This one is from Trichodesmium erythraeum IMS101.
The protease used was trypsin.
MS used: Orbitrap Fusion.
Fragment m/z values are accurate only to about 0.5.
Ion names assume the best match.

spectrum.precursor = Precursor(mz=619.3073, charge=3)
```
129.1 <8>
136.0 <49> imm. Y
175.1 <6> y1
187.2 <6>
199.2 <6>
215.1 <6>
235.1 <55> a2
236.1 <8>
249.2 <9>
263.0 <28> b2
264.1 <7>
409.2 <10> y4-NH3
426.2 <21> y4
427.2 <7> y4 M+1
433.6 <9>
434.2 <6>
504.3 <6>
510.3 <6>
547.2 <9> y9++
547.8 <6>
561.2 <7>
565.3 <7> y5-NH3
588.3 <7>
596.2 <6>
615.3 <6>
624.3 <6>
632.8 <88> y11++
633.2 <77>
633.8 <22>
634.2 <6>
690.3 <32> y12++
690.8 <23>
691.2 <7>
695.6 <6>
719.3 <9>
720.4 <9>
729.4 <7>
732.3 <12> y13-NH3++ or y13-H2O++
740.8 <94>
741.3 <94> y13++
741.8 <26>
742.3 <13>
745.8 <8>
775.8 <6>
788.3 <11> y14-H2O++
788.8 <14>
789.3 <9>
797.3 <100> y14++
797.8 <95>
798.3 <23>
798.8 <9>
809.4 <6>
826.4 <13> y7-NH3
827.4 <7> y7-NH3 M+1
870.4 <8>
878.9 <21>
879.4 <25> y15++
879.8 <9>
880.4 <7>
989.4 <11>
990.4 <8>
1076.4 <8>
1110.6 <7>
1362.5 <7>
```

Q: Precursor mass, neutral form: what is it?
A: In daltons, 1854.900, from (m/z − 1.00728) × 3.

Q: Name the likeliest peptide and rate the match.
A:
1. VYITDGNSYFNRPGPR [99%]